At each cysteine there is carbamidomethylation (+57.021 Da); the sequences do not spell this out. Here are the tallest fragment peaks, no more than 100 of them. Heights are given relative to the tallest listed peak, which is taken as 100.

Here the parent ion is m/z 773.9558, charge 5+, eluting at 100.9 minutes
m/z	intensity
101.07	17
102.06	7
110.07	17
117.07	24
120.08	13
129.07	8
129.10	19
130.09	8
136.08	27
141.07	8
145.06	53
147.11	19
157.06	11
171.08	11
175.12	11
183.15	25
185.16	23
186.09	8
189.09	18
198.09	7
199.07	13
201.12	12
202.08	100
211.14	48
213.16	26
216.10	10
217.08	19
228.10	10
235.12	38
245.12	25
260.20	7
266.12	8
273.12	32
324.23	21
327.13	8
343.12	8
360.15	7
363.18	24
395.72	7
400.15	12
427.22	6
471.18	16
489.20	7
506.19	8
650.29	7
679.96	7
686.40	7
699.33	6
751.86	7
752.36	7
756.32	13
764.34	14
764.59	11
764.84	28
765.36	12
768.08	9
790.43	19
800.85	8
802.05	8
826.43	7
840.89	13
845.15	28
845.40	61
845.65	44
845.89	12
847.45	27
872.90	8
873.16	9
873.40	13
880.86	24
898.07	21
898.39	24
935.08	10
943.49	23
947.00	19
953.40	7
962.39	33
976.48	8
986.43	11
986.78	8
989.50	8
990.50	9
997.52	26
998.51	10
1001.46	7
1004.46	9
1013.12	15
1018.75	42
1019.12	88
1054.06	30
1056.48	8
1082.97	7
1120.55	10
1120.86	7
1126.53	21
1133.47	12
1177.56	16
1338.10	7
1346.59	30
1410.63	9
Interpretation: SGGASEPLLPHQPSLETQLYCGQAEGGSEGPSTSGTLK + a calcium ion in place of two protons (+37.947 Da) (site open)
Probability correct: 90%
Alternative assignments: -
Organism: Mus musculus | Measured neutral mass: 3864.743 Da
Matched peaks:
- y1, 147.11
- y2, 260.20
- y8, 790.43
- y8^2, 395.72
- y9, 847.45
- y12, 1120.55
- y13, 1177.56
- y17^2, 800.85
- y18^2, 880.86
- y19^2, 962.39
- y21^2, 1082.97
- y22^2, 1133.47
- y26^2, 1346.59
- y27^2, 1410.63
- y28^3, 986.43
- y30^3, 1056.48
- y32^3, 1126.53
- b2, 145.06
- b3, 202.08
- b4, 273.12
- b5, 360.15
- b6, 489.20
- b8, 699.33
- y1-18, 129.10
- y1-17, 130.09
- y4-17^2, 201.12
- b6-18, 471.18
- a2, 117.07
- a4, 245.12
- int GGA, 186.09
- int GAS-18, 198.09
- int GAS, 216.10
- int PLL, 324.23
- int PHQ, 363.18
- int SEPL, 427.22
- int PLLPHQ, 686.40
- immonium Q, 101.07
- immonium E, 102.06
- immonium H, 110.07
- immonium Y, 136.08

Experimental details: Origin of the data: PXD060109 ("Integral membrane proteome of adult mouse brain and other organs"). Biological source: Mus musculus. Recorded for this sample: genotype: wild type; material: spleen; extract: integral membrane fraction (carbonate-extracted); time: adult. Proteins were cut into peptides with trypsin.